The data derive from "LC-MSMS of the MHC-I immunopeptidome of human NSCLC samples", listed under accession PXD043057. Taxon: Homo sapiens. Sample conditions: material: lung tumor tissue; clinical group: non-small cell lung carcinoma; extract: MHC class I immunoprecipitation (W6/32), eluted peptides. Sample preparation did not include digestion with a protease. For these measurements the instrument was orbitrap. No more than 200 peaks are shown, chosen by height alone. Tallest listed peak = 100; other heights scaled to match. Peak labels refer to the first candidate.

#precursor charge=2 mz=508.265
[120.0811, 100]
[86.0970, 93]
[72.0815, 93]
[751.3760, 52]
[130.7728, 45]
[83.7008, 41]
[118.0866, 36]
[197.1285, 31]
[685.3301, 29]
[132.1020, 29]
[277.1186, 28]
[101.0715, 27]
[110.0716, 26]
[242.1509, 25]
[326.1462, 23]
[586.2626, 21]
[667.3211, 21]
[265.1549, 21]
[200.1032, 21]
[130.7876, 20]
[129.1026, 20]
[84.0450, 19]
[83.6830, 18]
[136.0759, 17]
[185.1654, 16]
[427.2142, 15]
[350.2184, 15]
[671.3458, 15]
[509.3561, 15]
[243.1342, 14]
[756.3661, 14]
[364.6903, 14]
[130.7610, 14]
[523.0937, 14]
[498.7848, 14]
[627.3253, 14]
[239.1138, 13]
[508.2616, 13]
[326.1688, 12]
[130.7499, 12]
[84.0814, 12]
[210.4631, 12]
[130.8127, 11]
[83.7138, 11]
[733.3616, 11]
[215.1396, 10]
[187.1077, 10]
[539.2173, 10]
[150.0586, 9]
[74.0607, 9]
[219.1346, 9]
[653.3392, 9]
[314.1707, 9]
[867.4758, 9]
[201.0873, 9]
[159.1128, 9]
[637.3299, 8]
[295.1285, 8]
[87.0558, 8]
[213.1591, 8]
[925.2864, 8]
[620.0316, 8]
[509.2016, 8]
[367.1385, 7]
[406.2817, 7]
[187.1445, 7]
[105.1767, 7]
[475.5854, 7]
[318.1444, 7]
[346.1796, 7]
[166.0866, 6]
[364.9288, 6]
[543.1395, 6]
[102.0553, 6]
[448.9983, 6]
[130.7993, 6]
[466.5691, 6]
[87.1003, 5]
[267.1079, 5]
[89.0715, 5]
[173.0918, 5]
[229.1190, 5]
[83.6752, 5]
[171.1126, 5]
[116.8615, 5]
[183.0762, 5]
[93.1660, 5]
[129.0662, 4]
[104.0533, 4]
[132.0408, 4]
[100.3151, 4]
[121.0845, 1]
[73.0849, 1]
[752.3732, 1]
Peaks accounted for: 132.1020 -> y1 +I, 239.1138 -> b2 +TH, 326.1462 -> b3 +S, 586.2626 -> b5 +PY, 685.3301 -> b6 +V, 756.3661 -> b7 +A, 242.1509 -> y2-H2O, 243.1342 -> y2-NH3, 314.1707 -> y3-NH3, 667.3211 -> b6-H2O, 74.0607 -> a1, 508.2616 -> parent²⁺, 72.0815 -> imm V, 84.0450 -> imm Q-NH3, 86.0970 -> imm L/I, 101.0715 -> imm Q, 110.0716 -> imm H, 136.0759 -> imm Y, 73.0849 -> imm V M+1, 87.1003 -> imm L/I M+1
Candidate: THSPYVAQI (confident, 99%)
Explained intensity: 34% | Bonds covered: 6 of 8 | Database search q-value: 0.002 | Residues the ladder does not order: T1-H2, P4-Y5